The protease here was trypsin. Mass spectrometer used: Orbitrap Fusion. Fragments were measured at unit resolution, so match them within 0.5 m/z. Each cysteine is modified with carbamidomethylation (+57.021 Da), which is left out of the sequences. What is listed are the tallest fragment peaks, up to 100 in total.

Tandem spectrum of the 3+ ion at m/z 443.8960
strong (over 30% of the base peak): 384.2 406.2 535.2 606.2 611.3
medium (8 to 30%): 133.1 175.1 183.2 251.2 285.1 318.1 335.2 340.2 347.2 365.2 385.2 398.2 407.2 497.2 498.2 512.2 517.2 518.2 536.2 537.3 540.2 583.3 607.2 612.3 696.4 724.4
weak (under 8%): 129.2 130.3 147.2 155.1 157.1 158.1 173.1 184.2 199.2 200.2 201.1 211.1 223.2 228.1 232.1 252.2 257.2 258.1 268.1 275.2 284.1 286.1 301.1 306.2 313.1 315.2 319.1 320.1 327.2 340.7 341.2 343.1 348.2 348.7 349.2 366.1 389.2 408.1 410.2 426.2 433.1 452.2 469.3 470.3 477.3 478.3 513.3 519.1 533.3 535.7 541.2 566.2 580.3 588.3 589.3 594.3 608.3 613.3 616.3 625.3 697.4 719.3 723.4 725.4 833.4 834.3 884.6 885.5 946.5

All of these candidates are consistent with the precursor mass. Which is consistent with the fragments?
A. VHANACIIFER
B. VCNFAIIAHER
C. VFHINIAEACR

C

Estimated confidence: 99%
Interpreted peaks:
158.1: y1-NH3
175.1: y1
306.2: b5^2
318.1: y2-NH3
335.2: y2
384.2: b3
385.2: b3 isotope
398.2: b7^2
406.2: y3
407.2: y3 isotope
497.2: b4
517.2: y4-H2O
535.2: y4
606.2: y5
607.2: y5 isotope
611.3: b5
612.3: b5 isotope
719.3: y6
724.4: b6
725.4: b6 isotope
833.4: y7
834.3: y7 isotope
946.5: y8